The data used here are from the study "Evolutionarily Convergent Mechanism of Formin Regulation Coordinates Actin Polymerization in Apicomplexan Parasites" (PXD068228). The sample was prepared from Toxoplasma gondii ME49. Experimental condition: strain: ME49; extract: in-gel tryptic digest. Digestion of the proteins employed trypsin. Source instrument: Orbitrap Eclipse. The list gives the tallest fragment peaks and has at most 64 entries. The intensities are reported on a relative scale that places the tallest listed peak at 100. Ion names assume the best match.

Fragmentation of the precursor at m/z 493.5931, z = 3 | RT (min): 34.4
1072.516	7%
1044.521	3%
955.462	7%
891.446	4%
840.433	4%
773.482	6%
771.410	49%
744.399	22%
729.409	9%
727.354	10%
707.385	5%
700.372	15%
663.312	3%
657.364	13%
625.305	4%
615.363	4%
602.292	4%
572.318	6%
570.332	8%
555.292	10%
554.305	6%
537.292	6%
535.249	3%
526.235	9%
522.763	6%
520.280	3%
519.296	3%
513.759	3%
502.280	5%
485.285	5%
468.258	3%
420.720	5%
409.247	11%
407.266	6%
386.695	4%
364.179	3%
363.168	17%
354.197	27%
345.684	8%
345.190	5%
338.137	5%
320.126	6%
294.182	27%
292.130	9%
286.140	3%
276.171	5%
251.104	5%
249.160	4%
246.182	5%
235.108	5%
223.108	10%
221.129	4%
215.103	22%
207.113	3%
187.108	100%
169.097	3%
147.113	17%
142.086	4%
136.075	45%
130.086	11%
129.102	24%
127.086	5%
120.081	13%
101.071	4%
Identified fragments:
mz,ion
147.113,y1
294.182,y2
407.266,y3
570.332,y4
657.364,y5
744.399,y6
485.285,b4
572.318,b5
1072.516,b9
129.102,y1-H2O
130.086,y1-NH3
276.171,y2-H2O
468.258,b4-NH3
554.305,b5-H2O
555.292,b5-NH3
891.446,b8-H2O
1044.521,a9
320.126,internal SYS-H2O
338.137,internal SYS
120.081,imm. F
136.075,imm. Y
First choice: KRAESYSSYIFK
Assignment confidence: very strong
PTMs: none
Precursor error: +0.6 ppm
Share of listed intensity explained: 37%
Bond coverage: 8 of 11
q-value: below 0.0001
Residues the ladder does not order: K1-E4